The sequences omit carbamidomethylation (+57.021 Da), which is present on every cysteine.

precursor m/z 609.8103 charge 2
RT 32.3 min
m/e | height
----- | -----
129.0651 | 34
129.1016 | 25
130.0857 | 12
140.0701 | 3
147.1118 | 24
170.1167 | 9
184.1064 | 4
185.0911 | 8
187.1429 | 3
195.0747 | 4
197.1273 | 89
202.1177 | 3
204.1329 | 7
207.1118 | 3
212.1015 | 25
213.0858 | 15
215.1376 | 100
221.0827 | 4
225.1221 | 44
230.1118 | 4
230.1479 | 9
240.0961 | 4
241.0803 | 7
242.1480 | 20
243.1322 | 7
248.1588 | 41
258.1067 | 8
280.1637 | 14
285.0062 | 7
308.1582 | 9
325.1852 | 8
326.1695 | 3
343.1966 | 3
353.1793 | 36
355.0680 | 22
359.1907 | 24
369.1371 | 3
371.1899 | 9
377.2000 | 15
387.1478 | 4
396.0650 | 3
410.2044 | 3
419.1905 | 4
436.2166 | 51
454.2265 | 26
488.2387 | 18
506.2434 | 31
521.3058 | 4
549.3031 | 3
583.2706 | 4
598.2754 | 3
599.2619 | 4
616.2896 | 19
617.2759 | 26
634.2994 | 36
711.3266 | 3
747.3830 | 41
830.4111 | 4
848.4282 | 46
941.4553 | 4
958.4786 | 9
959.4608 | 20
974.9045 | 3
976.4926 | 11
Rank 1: EIQTLQEETK
Confidence: 0.99
Next best: none
Molecular formula: C51H87N13O21
Error: -6.5 ppm
Protein's organism: Homo sapiens
Peak assignments:
mz,ion
129.1016,y1-H2O
130.0857,y1-NH3
147.1118,y1
202.1177,internal-QT-CO
212.1015,internal-QT-H2O
215.1376,a2
225.1221,b2-H2O
230.1118,internal-QT
230.1479,y2-H2O
240.0961,internal-QE-H2O
242.1480,internal-IQ
243.1322,b2
248.1588,y2
258.1067,internal-QE
343.1966,a3
353.1793,b3-H2O
359.1907,y3-H2O
369.1371,internal-QEE-H2O
371.1899,b3
377.2000,y3
387.1478,internal-QEE
454.2265,b4-H2O
506.2434,y4
616.2896,y5-H2O
617.2759,y5-NH3
634.2994,y5
747.3830,y6
848.4282,y7
958.4786,y8-H2O
959.4608,y8-NH3
976.4926,y8

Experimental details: The sample derives from Homo sapiens. The proteins had been digested by trypsin. Peptides were fragmented with HCD.